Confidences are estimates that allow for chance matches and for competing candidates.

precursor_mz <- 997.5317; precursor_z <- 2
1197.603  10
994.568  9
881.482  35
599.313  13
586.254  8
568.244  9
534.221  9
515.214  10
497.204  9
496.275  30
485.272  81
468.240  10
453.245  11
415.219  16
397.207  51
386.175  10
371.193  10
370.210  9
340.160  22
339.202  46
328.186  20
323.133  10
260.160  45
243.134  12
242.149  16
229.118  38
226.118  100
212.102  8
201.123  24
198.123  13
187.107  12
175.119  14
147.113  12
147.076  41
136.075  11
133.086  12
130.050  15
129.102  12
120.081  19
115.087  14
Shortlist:
#1 DLVSVLQEANQVVNPQLQ: 90%
Chemical formula: C86H144N24O30
Calculated monoisotopic mass: 1993.0480 Da
Error: +0.4 ppm
Share of listed intensity explained: 76%
Bonds covered: 8 of 17
Neutral mass: 1993.049 Da
Order taken from the database: D1-L2, V5-Q11, P15-Q16
Fragment assignments: y1-NH3 = 130.050, y1 = 147.076, int(VS) = 187.107, int(PQ-CO) = 198.123, a2 = 201.123, int(NP) = 212.102, int(PQ) = 226.118, b2 = 229.118, y2-H2O = 242.149, y2-NH3 = 243.134, y2 = 260.160, b3 = 328.186, int(PQL) = 339.202, int(NPQ) = 340.160, y3-H2O = 370.210, y3-NH3 = 371.193, b4-H2O = 397.207, b4 = 415.219, int(NPQL) = 453.245, y4-NH3 = 468.240, y4 = 485.272, b5-H2O = 496.275, y5 = 599.313, b11 = 1197.603

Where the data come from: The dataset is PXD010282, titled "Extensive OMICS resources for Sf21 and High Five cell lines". Species listed for the study: Spodoptera frugiperda and Trichoplusia ni. Conditions of this sample: strain: Sf21; material: cells; extract: tryptic peptides, high pH reversed-phase prefractionated; method: MaxQuant Andromeda peak list, HCD FTMS. Enzyme: trypsin. The software merged each recognised isotope cluster into one peak at charge 1.